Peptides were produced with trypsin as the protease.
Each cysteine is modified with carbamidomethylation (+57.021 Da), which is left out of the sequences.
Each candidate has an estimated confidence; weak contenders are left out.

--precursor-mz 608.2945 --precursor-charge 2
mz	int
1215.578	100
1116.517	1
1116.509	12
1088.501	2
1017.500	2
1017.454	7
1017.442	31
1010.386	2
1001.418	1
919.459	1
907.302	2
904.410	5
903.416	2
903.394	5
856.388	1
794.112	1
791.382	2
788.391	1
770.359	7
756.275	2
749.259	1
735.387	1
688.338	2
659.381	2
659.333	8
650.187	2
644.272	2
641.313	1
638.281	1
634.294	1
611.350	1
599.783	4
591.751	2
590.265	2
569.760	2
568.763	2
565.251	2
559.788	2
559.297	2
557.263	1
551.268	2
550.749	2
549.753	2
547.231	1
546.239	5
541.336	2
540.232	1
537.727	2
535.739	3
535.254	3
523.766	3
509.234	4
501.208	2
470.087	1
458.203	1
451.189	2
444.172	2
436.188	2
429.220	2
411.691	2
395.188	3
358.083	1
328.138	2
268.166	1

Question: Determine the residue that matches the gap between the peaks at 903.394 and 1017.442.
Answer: For a gap of 114.048, the match is asparagine (N), with residue mass 114.043.

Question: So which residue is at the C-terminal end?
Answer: K (lysine).

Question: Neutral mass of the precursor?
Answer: The calculation (m/z − 1.00728) × 2 returns 1214.574 Da.

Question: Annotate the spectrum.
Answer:
- y3 +Y(+79.97)RK, 546.239
- y4 +L, 659.333
- y6 +DE, 903.394
- y7 +N, 1017.442
- y8 +V, 1116.509
- b5, 557.263
- y5-H2O, 770.359
- y8-H2O++, 549.753
- b5-NH3, 540.232
- prec-H3PO4++, 559.297
- prec-NH3++, 599.783
- prec, 1215.578

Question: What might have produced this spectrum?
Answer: VVNDELY(+79.97)RK, probability 0.99

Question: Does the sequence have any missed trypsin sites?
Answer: No cut occurred after R8, so the count is 1.

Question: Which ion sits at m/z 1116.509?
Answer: Peak m/z 1116.509 -> y8: the last 8 residues (VNDELYRK), charge 1+.